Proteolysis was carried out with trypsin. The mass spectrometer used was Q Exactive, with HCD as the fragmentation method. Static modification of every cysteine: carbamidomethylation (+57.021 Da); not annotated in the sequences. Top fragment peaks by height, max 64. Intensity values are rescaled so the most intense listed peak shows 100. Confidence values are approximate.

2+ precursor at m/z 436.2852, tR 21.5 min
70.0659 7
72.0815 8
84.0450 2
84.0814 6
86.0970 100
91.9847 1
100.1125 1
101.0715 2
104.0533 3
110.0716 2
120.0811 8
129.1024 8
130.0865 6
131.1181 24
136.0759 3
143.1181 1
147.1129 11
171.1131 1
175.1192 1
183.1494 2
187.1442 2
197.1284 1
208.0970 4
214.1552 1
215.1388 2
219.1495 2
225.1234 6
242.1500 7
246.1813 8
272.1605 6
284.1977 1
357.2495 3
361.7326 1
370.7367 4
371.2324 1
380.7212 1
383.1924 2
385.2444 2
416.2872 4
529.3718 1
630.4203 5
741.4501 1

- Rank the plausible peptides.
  {"LQTLGLVK": "secure"}

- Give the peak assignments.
  72.08 is imm(V); 84.05 is imm(Q-NH3); 84.08 is imm(K-NH3); 86.10 is imm(L/I); 101.07 is imm(Q); 129.10 is y1-H2O; 130.09 is y1-NH3; 143.12 is internal-LG-CO; 147.11 is y1; 171.11 is internal-LG; 187.14 is internal-TL-CO; 197.13 is internal-TL-H2O; 214.16 is a2; 215.14 is internal-TL; 225.12 is b2-NH3; 242.15 is b2; 246.18 is y2; 272.16 is internal-TLG; 284.20 is internal-LGL; 370.74 is y7-H2O^2; 371.23 is y7-NH3^2; 385.24 is internal-TLGL; 416.29 is y4; 529.37 is y5; 630.42 is y6; 741.45 is y7-NH3